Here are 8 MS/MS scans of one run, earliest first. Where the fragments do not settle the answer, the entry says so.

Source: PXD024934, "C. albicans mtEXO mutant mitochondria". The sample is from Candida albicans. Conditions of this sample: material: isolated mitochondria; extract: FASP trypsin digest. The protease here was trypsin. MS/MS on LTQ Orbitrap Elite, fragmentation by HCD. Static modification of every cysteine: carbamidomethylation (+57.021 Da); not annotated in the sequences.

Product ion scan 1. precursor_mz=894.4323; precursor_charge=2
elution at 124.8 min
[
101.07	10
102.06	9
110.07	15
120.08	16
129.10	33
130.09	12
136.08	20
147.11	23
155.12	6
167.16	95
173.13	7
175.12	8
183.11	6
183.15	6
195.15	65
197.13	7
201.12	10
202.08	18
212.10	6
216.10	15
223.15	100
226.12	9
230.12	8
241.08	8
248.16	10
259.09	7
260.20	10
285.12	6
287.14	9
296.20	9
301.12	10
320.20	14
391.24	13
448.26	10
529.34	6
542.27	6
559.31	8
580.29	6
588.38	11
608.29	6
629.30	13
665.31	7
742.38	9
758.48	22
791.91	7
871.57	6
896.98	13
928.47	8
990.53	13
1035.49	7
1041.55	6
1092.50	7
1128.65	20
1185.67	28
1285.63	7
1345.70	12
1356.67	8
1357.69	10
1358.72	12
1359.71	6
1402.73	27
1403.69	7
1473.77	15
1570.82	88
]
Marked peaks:
| m/z | ion |
|---|---|
| 147.11 | y1 |
| 248.16 | y2 |
| 542.27 | y4 |
| 629.30 | y5 |
| 742.38 | y6 |
| 928.47 | y7 |
| 1041.55 | y8 |
| 1285.63 | y10 |
| 1356.67 | y11 |
| 202.08 | b2 |
| 129.10 | y1-H2O |
| 130.09 | y1-NH3 |
| 285.12 | b3-H2O |
| 101.07 | Q immonium |
| 102.06 | E immonium |
| 136.08 | Y immonium |
Assignment: SNTQADELWLSYMTK at M+1
Confidence in the match: 90%
Modifications: none
Formula: C78H119N19O27S
Intensity explained: 20%

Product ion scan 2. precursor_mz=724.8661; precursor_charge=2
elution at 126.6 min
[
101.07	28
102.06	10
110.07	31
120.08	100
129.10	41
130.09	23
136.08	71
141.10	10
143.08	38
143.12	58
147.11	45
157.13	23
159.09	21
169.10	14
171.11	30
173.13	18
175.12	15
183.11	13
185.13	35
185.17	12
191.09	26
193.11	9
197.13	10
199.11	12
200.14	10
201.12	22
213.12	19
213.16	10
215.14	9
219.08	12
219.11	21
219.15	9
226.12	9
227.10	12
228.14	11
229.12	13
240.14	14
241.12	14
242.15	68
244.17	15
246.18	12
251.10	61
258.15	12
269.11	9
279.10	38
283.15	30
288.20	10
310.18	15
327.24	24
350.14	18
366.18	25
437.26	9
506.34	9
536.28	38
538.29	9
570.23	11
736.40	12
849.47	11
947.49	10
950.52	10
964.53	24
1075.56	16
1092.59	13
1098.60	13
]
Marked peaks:
| m/z | ion |
|---|---|
| 147.11 | y1 |
| 310.18 | y2 |
| 536.28 | y4 |
| 736.40 | y6 |
| 849.47 | y7 |
| 950.52 | y8 |
| 279.10 | b2 |
| 350.14 | b3 |
| 129.10 | y1-H2O |
| 130.09 | y1-NH3 |
| 251.10 | a2 |
| 102.06 | E immonium |
| 120.08 | F immonium |
| 136.08 | Y immonium |
Assignment: DYAFTISLPEYK at M+2
Confidence in the match: 99%
Modifications: none
Formula: C69H99N13O21
Intensity explained: 35%

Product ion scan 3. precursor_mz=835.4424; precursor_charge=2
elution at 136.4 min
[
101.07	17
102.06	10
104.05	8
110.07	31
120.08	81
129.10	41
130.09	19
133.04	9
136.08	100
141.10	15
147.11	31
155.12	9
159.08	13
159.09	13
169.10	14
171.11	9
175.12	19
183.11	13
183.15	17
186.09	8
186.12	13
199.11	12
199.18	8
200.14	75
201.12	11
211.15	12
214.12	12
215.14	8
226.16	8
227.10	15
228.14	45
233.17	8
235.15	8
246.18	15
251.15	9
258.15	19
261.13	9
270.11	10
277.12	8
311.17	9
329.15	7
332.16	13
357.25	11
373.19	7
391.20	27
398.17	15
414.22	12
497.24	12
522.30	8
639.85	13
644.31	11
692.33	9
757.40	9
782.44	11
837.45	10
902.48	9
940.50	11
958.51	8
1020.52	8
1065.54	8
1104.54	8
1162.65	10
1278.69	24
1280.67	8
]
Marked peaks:
| m/z | ion |
|---|---|
| 147.11 | y1 |
| 246.18 | y2 |
| 522.30 | y4 |
| 782.44 | y6 |
| 1278.69 | y11 |
| 639.85 | y11(2+) |
| 228.14 | b2 |
| 391.20 | b3 |
| 129.10 | y1-H2O |
| 130.09 | y1-NH3 |
| 373.19 | b3-H2O |
| 200.14 | a2 |
| 261.13 | YP internal |
| 270.11 | PGD internal |
| 277.12 | FE internal |
| 398.17 | PGDQ internal |
| 497.24 | PGDQV internal |
| 644.31 | PGDQVF internal |
| 101.07 | Q immonium |
| 102.06 | E immonium |
| 120.08 | F immonium |
| 136.08 | Y immonium |
Assignment: NLYPGDQVFIFEVK at M+1
Confidence in the match: 85%
Modifications: none
Formula: C80H117N17O22
Intensity explained: 56%

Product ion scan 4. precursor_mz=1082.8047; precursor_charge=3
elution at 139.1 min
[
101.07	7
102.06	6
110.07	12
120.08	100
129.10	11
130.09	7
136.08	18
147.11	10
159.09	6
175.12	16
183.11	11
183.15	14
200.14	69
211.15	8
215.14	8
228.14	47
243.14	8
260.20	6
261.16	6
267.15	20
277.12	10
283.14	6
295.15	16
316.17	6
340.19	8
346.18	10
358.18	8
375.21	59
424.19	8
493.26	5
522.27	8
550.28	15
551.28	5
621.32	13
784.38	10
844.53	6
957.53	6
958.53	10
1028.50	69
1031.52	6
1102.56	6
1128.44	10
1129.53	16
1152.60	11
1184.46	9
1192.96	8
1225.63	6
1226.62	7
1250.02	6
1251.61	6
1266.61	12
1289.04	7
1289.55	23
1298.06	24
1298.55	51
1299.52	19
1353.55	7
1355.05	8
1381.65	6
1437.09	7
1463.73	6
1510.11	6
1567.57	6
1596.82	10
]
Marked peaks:
| m/z | ion |
|---|---|
| 175.12 | y1 |
| 346.18 | y3 |
| 493.26 | y4 |
| 550.28 | y5 |
| 621.32 | y6 |
| 784.38 | y7 |
| 1028.50 | y9 |
| 1129.53 | y10 |
| 1266.61 | y11 |
| 1381.65 | y12 |
| 1128.44 | y20(2+) |
| 1192.96 | y21(2+) |
| 1298.06 | y23(2+) |
| 228.14 | b2 |
| 375.21 | b3 |
| 522.27 | b4 |
| 1184.46 | y21-NH3(2+) |
| 1289.04 | y23-H2O(2+) |
| 1289.55 | y23-NH3(2+) |
| 1353.55 | y24-H2O(2+) |
| 358.18 | b3-NH3 |
| 200.14 | a2 |
| 183.15 | PI-CO internal |
| 211.15 | PI internal |
| 215.14 | IE-CO internal |
| 243.14 | IE internal |
| 261.16 | LF internal |
| 267.15 | FF-CO internal |
| 277.12 | FE internal |
| 295.15 | FF internal |
| 340.19 | EPI internal |
| 424.19 | FFE internal |
| 102.06 | E immonium |
| 110.07 | H immonium |
| 120.08 | F immonium |
| 136.08 | Y immonium |
Assignment: NLFFEPIEGNEDDNDDDHTPFYAGFGNR at M+1
Confidence in the match: 95%
Modifications: none
Formula: C143H193N37O51
Intensity explained: 73%

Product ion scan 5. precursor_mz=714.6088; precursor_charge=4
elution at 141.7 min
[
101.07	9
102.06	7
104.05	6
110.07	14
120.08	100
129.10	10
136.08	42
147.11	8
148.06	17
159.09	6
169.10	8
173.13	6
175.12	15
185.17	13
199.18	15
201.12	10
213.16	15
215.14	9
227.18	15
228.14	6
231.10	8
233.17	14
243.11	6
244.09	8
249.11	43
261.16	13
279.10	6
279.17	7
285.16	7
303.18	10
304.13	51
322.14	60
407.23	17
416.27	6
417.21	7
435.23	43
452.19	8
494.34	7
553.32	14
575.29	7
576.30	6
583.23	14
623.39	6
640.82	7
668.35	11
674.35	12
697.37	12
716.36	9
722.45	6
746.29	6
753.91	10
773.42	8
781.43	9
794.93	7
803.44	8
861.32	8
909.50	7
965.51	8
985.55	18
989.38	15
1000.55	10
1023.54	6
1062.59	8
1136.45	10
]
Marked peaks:
| m/z | ion |
|---|---|
| 175.12 | y1 |
| 303.18 | y2 |
| 416.27 | y3 |
| 553.32 | y4 |
| 668.35 | y5 |
| 781.43 | y6 |
| 909.50 | y7 |
| 1023.54 | y8 |
| 576.30 | y9(2+) |
| 640.82 | y10(2+) |
| 697.37 | y11(2+) |
| 753.91 | y12(2+) |
| 803.44 | y13(2+) |
| 452.19 | b4 |
| 583.23 | b5 |
| 746.29 | b6 |
| 861.32 | b7 |
| 989.38 | b8 |
| 1136.45 | b9 |
| 794.93 | y13-NH3(2+) |
| 101.07 | Q immonium |
| 102.06 | E immonium |
| 104.05 | M immonium |
| 110.07 | H immonium |
| 120.08 | F immonium |
| 136.08 | Y immonium |
Assignment: HANEMYDQFLVLLEQNQIDHIQR at M+1
Confidence in the match: 99%
Modifications: none
Formula: C125H192N36O39S
Intensity explained: 41%

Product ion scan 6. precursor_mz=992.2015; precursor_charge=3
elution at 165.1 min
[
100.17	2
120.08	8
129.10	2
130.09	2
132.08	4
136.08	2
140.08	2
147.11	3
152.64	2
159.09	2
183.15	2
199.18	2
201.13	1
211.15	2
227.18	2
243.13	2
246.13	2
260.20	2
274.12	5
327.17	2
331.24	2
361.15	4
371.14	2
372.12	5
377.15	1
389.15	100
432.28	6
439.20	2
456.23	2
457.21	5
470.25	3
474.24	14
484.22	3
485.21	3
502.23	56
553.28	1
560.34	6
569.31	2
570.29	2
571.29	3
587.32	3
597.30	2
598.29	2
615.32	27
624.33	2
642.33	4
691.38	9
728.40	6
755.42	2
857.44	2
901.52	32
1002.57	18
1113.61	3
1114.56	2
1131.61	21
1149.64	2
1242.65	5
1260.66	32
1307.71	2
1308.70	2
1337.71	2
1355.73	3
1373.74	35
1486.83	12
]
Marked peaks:
| m/z | ion |
|---|---|
| 147.11 | y1 |
| 260.20 | y2 |
| 129.10 | y1-H2O |
| 130.09 | y1-NH3 |
| 1242.65 | y22-NH3(2+) |
| 120.08 | F immonium |
| 136.08 | Y immonium |
Assignment: YVIPFFQFGTDVLIKCASVQEAISLK at M+1
Confidence in the match: 30%

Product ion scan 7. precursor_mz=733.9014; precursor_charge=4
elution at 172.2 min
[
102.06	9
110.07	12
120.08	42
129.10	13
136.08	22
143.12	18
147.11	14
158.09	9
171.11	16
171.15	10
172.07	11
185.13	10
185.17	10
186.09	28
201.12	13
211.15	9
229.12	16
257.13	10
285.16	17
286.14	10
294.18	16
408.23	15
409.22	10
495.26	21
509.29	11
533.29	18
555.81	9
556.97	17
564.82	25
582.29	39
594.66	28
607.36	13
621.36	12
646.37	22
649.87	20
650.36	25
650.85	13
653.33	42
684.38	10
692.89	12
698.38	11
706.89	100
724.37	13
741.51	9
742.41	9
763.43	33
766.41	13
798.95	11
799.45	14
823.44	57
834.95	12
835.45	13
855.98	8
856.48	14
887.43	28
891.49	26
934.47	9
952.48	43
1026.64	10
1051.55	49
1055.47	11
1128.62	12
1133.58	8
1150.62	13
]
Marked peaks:
| m/z | ion |
|---|---|
| 147.11 | y1 |
| 294.18 | y2 |
| 408.23 | y3 |
| 495.26 | y4 |
| 582.29 | y5 |
| 653.33 | y6 |
| 766.41 | y7 |
| 823.44 | y8 |
| 952.48 | y9 |
| 1051.55 | y10 |
| 1150.62 | y11 |
| 211.15 | b2 |
| 646.37 | b6 |
| 1128.62 | b11 |
| 564.82 | b11(2+) |
| 621.36 | b12(2+) |
| 649.87 | b13(2+) |
| 706.89 | b14(2+) |
| 763.43 | b15(2+) |
| 798.95 | b16(2+) |
| 855.98 | b17(2+) |
| 891.49 | b18(2+) |
| 129.10 | y1-H2O |
| 934.47 | y9-H2O |
| 555.81 | b11-H2O(2+) |
| 698.38 | b14-NH3(2+) |
| 143.12 | GI-CO internal |
| 158.09 | AN-CO internal |
| 171.11 | GI internal |
| 172.07 | GN internal |
| 185.13 | IA internal |
| 186.09 | AN internal |
| 201.12 | VE-CO internal |
| 229.12 | VE internal |
| 257.13 | ANA internal |
| 285.16 | IGN internal |
| 286.14 | VEG internal |
| 533.29 | PANLH internal |
| 102.06 | E immonium |
| 110.07 | H immonium |
| 120.08 | F immonium |
| 799.45 | b16(2+) isotope |
| 856.48 | b17(2+) isotope |
Assignment: LPANLHPLQSGIGNIANAVVEGLASSNFK at M+1
Confidence in the match: 99%
Modifications: none
Formula: C130H211N37O40
Intensity explained: 75%

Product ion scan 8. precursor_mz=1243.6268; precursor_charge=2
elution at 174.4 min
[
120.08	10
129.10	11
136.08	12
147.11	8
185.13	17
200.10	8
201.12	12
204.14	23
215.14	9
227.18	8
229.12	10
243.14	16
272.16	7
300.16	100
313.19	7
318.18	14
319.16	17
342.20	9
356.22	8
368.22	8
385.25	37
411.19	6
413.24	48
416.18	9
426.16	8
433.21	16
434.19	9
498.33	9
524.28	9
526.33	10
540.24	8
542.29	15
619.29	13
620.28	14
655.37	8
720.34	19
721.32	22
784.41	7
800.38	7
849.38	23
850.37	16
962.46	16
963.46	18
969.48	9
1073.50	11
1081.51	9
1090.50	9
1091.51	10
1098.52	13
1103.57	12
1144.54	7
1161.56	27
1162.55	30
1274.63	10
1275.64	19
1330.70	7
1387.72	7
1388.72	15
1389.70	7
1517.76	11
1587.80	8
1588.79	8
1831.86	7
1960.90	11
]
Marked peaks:
| m/z | ion |
|---|---|
| 147.11 | y1 |
| 204.14 | y2 |
| 318.18 | y3 |
| 433.21 | y4 |
| 619.29 | y5 |
| 720.34 | y6 |
| 849.38 | y7 |
| 962.46 | y8 |
| 1091.51 | y9 |
| 1162.55 | y10 |
| 1275.64 | y11 |
| 1388.72 | y12 |
| 1517.76 | y13 |
| 1588.79 | y14 |
| 1831.86 | y16 |
| 185.13 | b2 |
| 300.16 | b3 |
| 413.24 | b4 |
| 526.33 | b5 |
| 655.37 | b6 |
| 784.41 | b7 |
| 1098.52 | b10 |
| 129.10 | y1-H2O |
| 416.18 | y4-NH3 |
| 1073.50 | y9-H2O |
| 1144.54 | y10-H2O |
| 1081.51 | b10-NH3 |
| 272.16 | a3 |
| 385.25 | a4 |
| 498.33 | a5 |
| 201.12 | DL-CO internal |
| 215.14 | IE-CO internal |
| 227.18 | LI internal |
| 229.12 | DL internal |
| 243.14 | IE internal |
| 342.20 | DLI internal |
| 356.22 | LIE internal |
| 963.46 | y8 isotope |
Assignment: LADLIEENAELLAQ[Deamidated]IETWDNGK
Confidence in the match: 55%
Competing matches: LADLIEENAELLAQIETWDN[Deamidated]GK - 40%